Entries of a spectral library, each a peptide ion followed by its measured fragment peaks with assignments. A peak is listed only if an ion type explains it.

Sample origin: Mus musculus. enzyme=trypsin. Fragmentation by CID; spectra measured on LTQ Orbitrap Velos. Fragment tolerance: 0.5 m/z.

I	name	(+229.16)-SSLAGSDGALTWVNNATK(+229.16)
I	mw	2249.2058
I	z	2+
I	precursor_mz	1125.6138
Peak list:
376.36 Th / 85 y1
477.23 Th / 101 y2
517.30 Th / 126 b3
548.43 Th / 64 y3
588.45 Th / 160 b4
645.43 Th / 100 b5
662.37 Th / 98 y4
732.34 Th / 69 b6
776.40 Th / 266 y5
777.52 Th / 62 y5 isotope
829.47 Th / 52 b7-H2O
847.39 Th / 999 b7
848.36 Th / 166 b7 isotope
875.46 Th / 195 y6
904.45 Th / 66 b8
947.45 Th / 47 a9
975.46 Th / 280 b9
976.47 Th / 69 b9 isotope
1061.56 Th / 313 y7
1062.51 Th / 111 y7 isotope
1088.52 Th / 316 b10
1089.57 Th / 93 b10 isotope
1116.75 Th / 196 precursor-H2O++
1162.58 Th / 330 y8
1163.58 Th / 123 y8 isotope
1171.57 Th / 122 b11-H2O
1189.54 Th / 174 b11
1190.51 Th / 75 b11 isotope
1275.67 Th / 194 y9
1357.70 Th / 95 b12-H2O
1375.69 Th / 106 b12
1376.67 Th / 48 b12 isotope
1385.61 Th / 51 y11-H2O
1386.68 Th / 113 y11-NH3
1403.70 Th / 948 y11
1404.73 Th / 285 y11 isotope
1474.75 Th / 228 b13
1475.77 Th / 62 b13 isotope
1518.70 Th / 93 y12
1605.79 Th / 65 y13
1662.77 Th / 223 y14
1663.76 Th / 66 y14 isotope
1702.80 Th / 46 b15
1733.84 Th / 140 y15
1734.88 Th / 58 y15 isotope
1773.84 Th / 66 b16
ID confidence: 0.99

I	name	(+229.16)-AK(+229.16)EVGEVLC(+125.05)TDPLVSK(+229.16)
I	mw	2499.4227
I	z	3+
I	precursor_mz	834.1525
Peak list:
376.19 Th / 31 y1
394.42 Th / 28 b3++
463.31 Th / 143 y2
464.34 Th / 22 y2 isotope
536.86 Th / 131 b6++
562.37 Th / 71 y3
563.33 Th / 24 y3 isotope
586.60 Th / 167 b7++
643.10 Th / 173 b8++
705.87 Th / 24 y10-H2O++
757.07 Th / 97 b9++
772.50 Th / 399 y5
773.48 Th / 208 y5 isotope
865.23 Th / 999 b11++
887.52 Th / 61 y6
888.52 Th / 21 y6 isotope
970.19 Th / 135 b13++
988.61 Th / 33 y7
1019.95 Th / 154 b14++
1063.36 Th / 24 b15++
1072.55 Th / 29 b6
1171.66 Th / 23 b7
1216.57 Th / 53 y8
1217.64 Th / 36 y8 isotope
1329.72 Th / 41 y9
1330.73 Th / 23 y9 isotope
1728.84 Th / 18 b11
ID confidence: 0.99

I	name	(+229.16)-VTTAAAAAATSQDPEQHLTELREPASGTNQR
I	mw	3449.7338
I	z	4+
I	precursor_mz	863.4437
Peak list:
372.87 Th / 197 b6++
408.35 Th / 222 b7++
443.87 Th / 178 b8++
602.45 Th / 70 b4
614.87 Th / 107 y11++
673.42 Th / 195 b5
688.60 Th / 385 y18+++
744.43 Th / 174 b6
815.40 Th / 137 b7
832.35 Th / 266 y22+++
855.39 Th / 159 y15++
886.49 Th / 109 b8
887.50 Th / 59 b8 isotope
903.17 Th / 99 y25+++
919.17 Th / 86 y16++
957.53 Th / 121 b9
958.45 Th / 86 b9 isotope
1032.26 Th / 999 y18++
1058.57 Th / 100 b10
1089.74 Th / 308 y19++
1112.20 Th / 58 b20++
1153.84 Th / 138 y20++
1197.33 Th / 505 y21++
1247.84 Th / 493 y22++
1283.03 Th / 89 y23++
1318.92 Th / 99 y24++
1388.76 Th / 60 b13
1389.76 Th / 78 y26++
ID confidence: 0.99

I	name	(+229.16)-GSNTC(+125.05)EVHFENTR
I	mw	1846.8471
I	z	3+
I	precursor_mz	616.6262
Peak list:
390.16 Th / 100 y3
391.18 Th / 33 y3 isotope
402.37 Th / 679 y6++
451.95 Th / 298 y7++
488.27 Th / 57 b3
519.26 Th / 315 y4
520.25 Th / 117 y4 isotope
571.36 Th / 42 b4-H2O
589.34 Th / 181 b4
590.34 Th / 74 b4 isotope
591.72 Th / 302 b8++
610.97 Th / 209 precursor-H2O+++
665.64 Th / 167 b9++
666.35 Th / 999 y5
667.36 Th / 483 y5 isotope
730.16 Th / 177 b10++
787.33 Th / 92 b11++
803.36 Th / 496 y6
817.36 Th / 96 b5
818.39 Th / 51 b5 isotope
902.41 Th / 81 y7
946.36 Th / 538 b6
947.35 Th / 375 b6 isotope
1031.51 Th / 36 y8
1045.47 Th / 498 b7
ID confidence: 0.99

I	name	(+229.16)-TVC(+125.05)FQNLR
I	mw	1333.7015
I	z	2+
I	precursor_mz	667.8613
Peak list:
331.26 Th / 188 b1
385.26 Th / 101 y3-NH3
430.29 Th / 225 b2
630.33 Th / 81 a3
641.35 Th / 139 b3-NH3
658.59 Th / 999 precursor-H2O++
677.41 Th / 83 y5
805.41 Th / 273 b4
905.33 Th / 455 y6
915.30 Th / 70 b5-H2O
933.45 Th / 418 b5
1004.45 Th / 475 y7
1005.46 Th / 115 y7 isotope
1030.48 Th / 85 b6-NH3
1047.49 Th / 541 b6
1132.57 Th / 92 a7
1142.55 Th / 64 b7-H2O
1160.51 Th / 454 b7
ID confidence: 0.99